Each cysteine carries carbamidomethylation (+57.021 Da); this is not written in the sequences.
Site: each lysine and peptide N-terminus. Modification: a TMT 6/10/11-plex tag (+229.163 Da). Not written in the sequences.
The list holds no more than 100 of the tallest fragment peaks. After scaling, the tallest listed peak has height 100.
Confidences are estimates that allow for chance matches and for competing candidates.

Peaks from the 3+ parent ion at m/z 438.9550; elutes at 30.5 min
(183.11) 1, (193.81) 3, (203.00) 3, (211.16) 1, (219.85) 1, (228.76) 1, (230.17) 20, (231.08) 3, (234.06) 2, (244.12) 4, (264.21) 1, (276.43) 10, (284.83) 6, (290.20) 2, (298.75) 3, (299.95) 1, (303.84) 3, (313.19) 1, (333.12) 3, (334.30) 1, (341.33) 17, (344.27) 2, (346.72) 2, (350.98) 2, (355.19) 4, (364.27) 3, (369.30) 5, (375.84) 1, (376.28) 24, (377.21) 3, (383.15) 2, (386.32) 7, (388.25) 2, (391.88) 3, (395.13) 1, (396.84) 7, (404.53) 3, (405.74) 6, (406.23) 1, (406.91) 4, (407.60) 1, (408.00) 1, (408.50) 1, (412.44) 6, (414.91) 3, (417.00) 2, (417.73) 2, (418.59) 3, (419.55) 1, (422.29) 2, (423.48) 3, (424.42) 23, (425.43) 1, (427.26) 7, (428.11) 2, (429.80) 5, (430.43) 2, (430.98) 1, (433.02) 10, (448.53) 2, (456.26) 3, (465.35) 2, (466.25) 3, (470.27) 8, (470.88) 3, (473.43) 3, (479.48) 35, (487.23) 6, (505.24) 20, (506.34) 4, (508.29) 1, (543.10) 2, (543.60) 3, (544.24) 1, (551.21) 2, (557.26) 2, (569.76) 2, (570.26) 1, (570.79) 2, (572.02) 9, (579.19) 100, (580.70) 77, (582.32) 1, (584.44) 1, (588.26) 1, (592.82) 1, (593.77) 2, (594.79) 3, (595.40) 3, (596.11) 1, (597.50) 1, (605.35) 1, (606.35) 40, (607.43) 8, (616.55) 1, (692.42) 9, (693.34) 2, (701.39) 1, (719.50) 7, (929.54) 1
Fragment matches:
m/z 376.28: y1 +K
m/z 505.24: y2 +E
m/z 606.35: y3 +T
m/z 719.50: y4 +I
m/z 386.32: b1 +R
m/z 298.75: b3 2+ +PL
m/z 405.74: b5 2+ +IT
m/z 470.27: b6 2+ +E
m/z 692.42: b4-NH3
m/z 433.02: parent-H2O 3+
m/z 377.21: y1 M+1
m/z 506.34: y2 M+1
m/z 607.43: y3 M+1
m/z 693.34: b4-NH3 M+1
Potential peptides:
* RPLITEK, probability 98%
Mods: only the fixed ones
Formula: C54[13C]8H109N13[15N]2O15
Calculated monoisotopic mass: 1313.8437 Da
Precursor error: -0.4 ppm
Explained intensity: 24%
Backbone bonds with an ion: 5 of 6
Observed mass: 1313.843 Da
Order not fixed by the main ion series: P2-L3

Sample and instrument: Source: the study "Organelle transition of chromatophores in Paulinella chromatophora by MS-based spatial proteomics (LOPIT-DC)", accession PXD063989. This sample is of Paulinella chromatophora origin. Sample conditions: material: cells; channels: 10 differential centrifugation fractions plus whole cell lysate. The protein sample was treated with trypsin for digestion. Measured on Orbitrap Fusion Lumos (CID). Fragment masses are of low resolution, good to about 0.5 m/z.